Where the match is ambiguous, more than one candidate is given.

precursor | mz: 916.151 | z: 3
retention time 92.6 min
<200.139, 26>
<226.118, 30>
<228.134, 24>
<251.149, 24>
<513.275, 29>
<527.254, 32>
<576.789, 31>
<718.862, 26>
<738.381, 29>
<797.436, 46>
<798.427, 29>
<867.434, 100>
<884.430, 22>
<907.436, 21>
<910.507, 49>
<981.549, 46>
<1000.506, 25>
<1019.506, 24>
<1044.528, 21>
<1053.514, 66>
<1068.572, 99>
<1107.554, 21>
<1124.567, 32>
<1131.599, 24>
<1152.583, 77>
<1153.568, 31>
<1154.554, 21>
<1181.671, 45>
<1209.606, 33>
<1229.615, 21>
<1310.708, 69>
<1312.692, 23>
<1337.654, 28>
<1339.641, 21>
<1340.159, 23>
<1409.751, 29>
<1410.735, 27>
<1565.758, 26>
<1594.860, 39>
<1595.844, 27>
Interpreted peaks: [(867.434, "b(7)"), (1068.572, "y(9)"), (1152.583, "b(9)"), (1310.708, "y(11)"), (1053.514, "b(8)"), (910.507, "y(7)"), (981.549, "y(8)"), (797.436, "y(6)"), (1181.671, "y(10)"), (1594.860, "y(14)"), (1209.606, "b(10)"), (527.254, "b(8)^2"), (576.789, "b(9)^2"), (226.118, "internal PQ"), (513.275, "b(4)"), (738.381, "b(6)"), (1337.654, "b(11)"), (200.139, "internal QV-28"), (1565.758, "b(13)"), (718.862, "b(12)^2"), (228.134, "internal QV")]
Best candidate: RLENPQEWVGQVEISALSLMYRK
Chance of being right: 99%
Also possible: none found
Formula: C122H196N34O36S | Theoretical neutral mass: 2745.4272 Da | Bond coverage: 13 of 22 | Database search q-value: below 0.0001 | Species: Mus musculus | Precursor neutral mass: 2745.431 Da

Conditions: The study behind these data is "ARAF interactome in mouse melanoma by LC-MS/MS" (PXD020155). Material from Mus musculus was analysed. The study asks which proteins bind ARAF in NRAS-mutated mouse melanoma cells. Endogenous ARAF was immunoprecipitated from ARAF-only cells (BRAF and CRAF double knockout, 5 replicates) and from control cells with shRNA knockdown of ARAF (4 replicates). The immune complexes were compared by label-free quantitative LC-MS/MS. The protease here was trypsin. Fragmentation: HCD; instrument: Q Exactive HF-X.